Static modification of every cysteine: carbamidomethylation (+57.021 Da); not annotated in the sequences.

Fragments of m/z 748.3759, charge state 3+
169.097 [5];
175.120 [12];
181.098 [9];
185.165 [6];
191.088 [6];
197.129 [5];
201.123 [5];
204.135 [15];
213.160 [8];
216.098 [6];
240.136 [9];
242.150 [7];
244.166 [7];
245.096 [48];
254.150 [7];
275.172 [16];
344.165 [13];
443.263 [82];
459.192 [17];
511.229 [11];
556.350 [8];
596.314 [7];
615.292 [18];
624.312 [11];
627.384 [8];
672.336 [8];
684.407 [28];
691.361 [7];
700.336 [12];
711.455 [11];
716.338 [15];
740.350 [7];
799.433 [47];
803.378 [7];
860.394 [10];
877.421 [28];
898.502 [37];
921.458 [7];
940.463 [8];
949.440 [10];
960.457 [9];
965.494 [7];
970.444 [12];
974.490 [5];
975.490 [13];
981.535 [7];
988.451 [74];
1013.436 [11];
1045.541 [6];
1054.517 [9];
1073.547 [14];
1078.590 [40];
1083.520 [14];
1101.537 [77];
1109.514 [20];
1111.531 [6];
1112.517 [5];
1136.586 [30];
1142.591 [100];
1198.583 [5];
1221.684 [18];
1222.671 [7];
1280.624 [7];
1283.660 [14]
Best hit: SGAYVHTSGQLPM(+15.99)VDGALPAAGK, firm
PTMs: oxidation on M13
Formula: C97H155N27O32S
Error: +0.3 ppm
Explained intensity: 69%
Taxon: Streptomyces rimosus
Stretches of unproven order: S1-A3, Y4-H6, P19-A20, G22-K23
Peak identities: 204.14 y2+ +GK | 275.17 y3+ +A | 443.26 y5+ +PA | 556.35 y6+ +L | 627.38 y7+ +A | 684.41 y8+ +G | 799.43 y9+ +D | 898.50 y10+ +V | 1045.54 y11+ +M(+15.99) | 1142.59 y12+ +P | 216.10 b3+ +SGA | 615.29 b6+ +YVH | 716.34 b7+ +T | 803.38 b8+ +S | 860.39 b9+ +G | 988.45 b10+ +Q | 1101.54 b11+ +L | 1198.58 b12+ +P | 981.54 y11-CH4SO+ | 1078.59 y12-CH4SO+ | 970.44 b10-H2O+ | 1083.52 b11-H2O+ | 940.46 b19-H2O++ | 960.46 a10+ | 1073.55 a11+ | 169.10 int(PA) | 240.14 int(PAA) | 242.15 int(QL) | 245.10 int(PM(+15.99)) | 344.17 int(PM(+15.99)V) | 459.19 int(PM(+15.99)VD)

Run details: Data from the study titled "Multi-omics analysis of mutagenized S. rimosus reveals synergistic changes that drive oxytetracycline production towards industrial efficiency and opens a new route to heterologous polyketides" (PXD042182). The material is from Streptomyces rimosus subsp. rimosus. Proteolysis: trypsin. Acquisition instrument: Q Exactive HF. Fragments with a clear isotope pattern were recalculated as singly charged ions.